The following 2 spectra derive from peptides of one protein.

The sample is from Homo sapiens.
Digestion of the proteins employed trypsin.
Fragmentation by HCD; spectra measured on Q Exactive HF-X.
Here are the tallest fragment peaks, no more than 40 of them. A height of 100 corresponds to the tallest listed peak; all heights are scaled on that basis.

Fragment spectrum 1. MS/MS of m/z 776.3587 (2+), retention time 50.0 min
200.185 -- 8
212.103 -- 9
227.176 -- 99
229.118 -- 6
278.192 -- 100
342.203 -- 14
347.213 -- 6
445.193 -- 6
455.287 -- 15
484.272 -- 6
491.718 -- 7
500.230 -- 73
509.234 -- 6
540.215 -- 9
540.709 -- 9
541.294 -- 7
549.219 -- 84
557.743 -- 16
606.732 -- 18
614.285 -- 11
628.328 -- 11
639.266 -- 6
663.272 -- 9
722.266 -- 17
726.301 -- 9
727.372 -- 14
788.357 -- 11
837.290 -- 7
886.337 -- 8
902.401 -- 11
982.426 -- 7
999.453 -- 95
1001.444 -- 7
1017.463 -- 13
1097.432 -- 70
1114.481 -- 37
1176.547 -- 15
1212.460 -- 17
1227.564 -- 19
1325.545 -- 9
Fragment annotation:
212.103 → int. PN
227.176 → b2
229.118 → int. ID
278.192 → y2
342.203 → int. LID
347.213 → y3-H3PO4
445.193 → y3
455.287 → b4
484.272 → y4-H3PO4
500.230 → y9-H3PO4^2
540.215 → y9-H2O^2
540.709 → y9-NH3^2
541.294 → y5-H3PO4
549.219 → y9^2
557.743 → y10-H3PO4^2
606.732 → y10^2
614.285 → y11-H3PO4^2
628.328 → y6-H3PO4
639.266 → y5
663.272 → y11^2
726.301 → y6
727.372 → precursor-H3PO4^2
788.357 → y7-H3PO4
886.337 → y7
902.401 → y8-H3PO4
999.453 → y9-H3PO4
1097.432 → y9
1114.481 → y10-H3PO4
1176.547 → b11-H3PO4
1212.460 → y10
1227.564 → y11-H3PO4
1325.545 → y11
Best candidate: LLIDPNC[Carbamidomethyl]SGHS[Phospho]PR[Label:13C(6)] (firm, 99%)

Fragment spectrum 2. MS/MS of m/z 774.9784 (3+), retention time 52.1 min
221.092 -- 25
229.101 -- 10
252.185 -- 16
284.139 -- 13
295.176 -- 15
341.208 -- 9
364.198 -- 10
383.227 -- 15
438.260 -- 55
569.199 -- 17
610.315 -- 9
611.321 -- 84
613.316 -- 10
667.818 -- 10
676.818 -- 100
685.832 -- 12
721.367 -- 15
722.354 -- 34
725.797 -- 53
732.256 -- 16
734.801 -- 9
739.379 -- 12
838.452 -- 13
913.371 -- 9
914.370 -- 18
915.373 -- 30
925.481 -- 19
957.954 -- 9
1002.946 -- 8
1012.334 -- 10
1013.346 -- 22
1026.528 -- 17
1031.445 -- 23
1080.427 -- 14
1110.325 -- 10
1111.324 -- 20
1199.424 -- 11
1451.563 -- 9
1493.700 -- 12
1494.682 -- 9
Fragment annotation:
221.092 → b2
229.101 → int. PM
252.185 → y2
383.227 → y3
611.321 → y5
721.367 → y6-H2O
722.354 → y6-NH3
732.256 → b7
739.379 → y6
838.452 → y7
913.371 → y16-H2O^2
925.481 → y8
1026.528 → y9
1031.445 → y20-H3PO4^2
1080.427 → y20^2
1199.424 → b12-H3PO4
1493.700 → y14-H3PO4
Best candidate: YGGDSDHPS[Phospho]DGETSVQPMMTK[Label:2H(4)] (good, 95%); else YGGDS[Phospho]DHPSDGETSVQPMMTK[Label:2H(4)] (speculative, 5%)
Too few site-determining ions to place the modification firmly.

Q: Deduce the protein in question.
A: Microprocessor complex subunit DGCR8 (DGCR8, Q8WYQ5).

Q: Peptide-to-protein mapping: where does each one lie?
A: LLIDPNCSGHSPR (85-97), YGGDSDHPSDGETSVQPMMTK (267-287).

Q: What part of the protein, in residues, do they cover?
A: Residues covered: 34; residues in the protein: 773; coverage: 4%.